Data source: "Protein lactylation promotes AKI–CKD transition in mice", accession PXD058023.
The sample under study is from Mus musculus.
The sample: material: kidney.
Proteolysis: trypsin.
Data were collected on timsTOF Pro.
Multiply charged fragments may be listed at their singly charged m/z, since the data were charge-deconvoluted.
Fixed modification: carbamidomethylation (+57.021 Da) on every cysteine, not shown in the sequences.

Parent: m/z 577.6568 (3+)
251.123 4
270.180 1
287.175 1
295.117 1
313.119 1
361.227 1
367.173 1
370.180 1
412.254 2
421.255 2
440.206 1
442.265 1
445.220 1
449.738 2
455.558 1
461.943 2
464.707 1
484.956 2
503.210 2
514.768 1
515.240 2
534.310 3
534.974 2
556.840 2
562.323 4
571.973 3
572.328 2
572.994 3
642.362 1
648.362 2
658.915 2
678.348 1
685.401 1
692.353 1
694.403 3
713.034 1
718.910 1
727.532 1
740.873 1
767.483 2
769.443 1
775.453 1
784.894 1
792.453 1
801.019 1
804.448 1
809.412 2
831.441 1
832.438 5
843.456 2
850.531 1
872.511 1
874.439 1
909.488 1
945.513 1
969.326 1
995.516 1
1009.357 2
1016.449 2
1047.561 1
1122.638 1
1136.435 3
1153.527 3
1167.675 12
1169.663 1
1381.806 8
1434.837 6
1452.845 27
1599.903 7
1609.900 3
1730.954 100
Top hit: MFAK(+86.04)GTEITHAVVIK - 40%
Precursor neutral mass: 1729.949 Da
Peak identities:
767.48	y7
1167.68	y11
1381.81	y12
1452.85	y13
484.96	y13 3+
1599.90	y14
1434.84	y13-H2O
251.12	a2
1730.95	precursor
270.18	int AVV